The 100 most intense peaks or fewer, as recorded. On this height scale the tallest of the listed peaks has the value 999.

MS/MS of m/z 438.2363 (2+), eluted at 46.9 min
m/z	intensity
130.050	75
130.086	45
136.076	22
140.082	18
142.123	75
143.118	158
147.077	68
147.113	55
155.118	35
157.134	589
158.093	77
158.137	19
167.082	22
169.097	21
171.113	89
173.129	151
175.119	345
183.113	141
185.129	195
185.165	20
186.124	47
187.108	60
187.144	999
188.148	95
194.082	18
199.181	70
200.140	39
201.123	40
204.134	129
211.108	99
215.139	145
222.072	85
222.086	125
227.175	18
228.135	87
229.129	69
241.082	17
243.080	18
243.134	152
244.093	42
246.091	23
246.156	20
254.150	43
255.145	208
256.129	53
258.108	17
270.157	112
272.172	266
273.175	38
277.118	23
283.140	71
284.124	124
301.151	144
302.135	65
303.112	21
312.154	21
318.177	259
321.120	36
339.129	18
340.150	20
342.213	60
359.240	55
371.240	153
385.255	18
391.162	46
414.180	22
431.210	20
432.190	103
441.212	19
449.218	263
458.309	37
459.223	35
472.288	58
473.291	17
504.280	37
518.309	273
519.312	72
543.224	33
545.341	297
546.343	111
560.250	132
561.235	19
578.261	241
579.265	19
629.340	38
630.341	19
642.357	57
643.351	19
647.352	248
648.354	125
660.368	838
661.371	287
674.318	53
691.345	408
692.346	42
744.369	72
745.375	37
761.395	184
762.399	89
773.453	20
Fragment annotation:
147.113	y1
204.134	y2
318.177	y3
449.218	y4
578.261	y5
691.345	y6
185.129	b2
130.086	y1-NH3
186.124	y2-H2O
187.108	y2-NH3
301.151	y3-NH3
431.210	y4-H2O
432.190	y4-NH3
560.250	y5-H2O
561.235	y5-NH3
674.318	y6-NH3
157.134	a2
303.112	internal-MNG
158.137	a2 isotope
579.265	y5 isotope
692.346	y6 isotope
Shortlist:
  ALLEMNGK: 99%
Molecular formula: C37H66N10O12S
Neutral mass: 874.458 Da
Order not fixed by the main ion series: A1-L2

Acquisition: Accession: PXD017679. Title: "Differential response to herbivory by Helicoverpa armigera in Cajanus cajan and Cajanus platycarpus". This sample is of Cajanus cajan origin. Sample details: material: leaf. Enzyme used for proteolysis: trypsin. Instrument: Q Exactive HF.